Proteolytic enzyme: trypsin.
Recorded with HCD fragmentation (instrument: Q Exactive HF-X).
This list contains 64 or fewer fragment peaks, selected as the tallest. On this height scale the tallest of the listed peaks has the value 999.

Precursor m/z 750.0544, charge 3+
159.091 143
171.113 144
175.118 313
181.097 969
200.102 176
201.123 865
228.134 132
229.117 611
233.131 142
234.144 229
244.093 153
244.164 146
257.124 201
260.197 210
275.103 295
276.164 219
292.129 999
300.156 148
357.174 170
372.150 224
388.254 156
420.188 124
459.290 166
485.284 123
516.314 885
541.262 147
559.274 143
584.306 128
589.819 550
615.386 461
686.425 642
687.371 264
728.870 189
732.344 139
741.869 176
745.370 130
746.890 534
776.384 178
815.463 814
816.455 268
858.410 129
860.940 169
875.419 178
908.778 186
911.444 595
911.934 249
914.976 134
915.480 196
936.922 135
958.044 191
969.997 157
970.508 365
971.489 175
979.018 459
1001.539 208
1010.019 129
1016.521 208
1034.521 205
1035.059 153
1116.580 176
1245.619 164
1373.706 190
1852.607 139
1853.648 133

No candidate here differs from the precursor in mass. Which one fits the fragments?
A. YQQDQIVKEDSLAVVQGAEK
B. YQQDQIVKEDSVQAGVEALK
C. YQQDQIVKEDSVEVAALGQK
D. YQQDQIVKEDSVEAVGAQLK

Choose D, YQQDQIVKEDSVEAVGAQLK. b and y ion matches: 9 for A, 11 for B, 12 for C and 16 for D.

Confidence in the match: 0.99
Assigned peaks: 292.129 is b2+, 516.314 is y5+, 201.123 is int. VE-CO, 815.463 is y8+, 686.425 is y7+, 229.117 is int. VE, 615.386 is y6+, 979.018 is y18++, 970.508 is y18-NH3++, 275.103 is b2-NH3+, 687.371 is y13++, 372.150 is int. QQD, 260.197 is y2+, 1034.521 is y19-NH3++, 257.124 is int. QQ, 915.480 is y17++ isotope, 1373.706 is y13+, 875.419 is b7+, 1116.580 is y11+, 200.102 is int. AQ, 357.174 is int. DQI, 459.290 is y4+, 1245.619 is y12+, 969.997 is y18-H2O++, 388.254 is y3+, 244.093 is int. QD, 300.156 is int. VEA, 171.113 is int. AV, 914.976 is y17++, 228.134 is int. AVG, 858.410 is b7-NH3+, 420.188 is b3+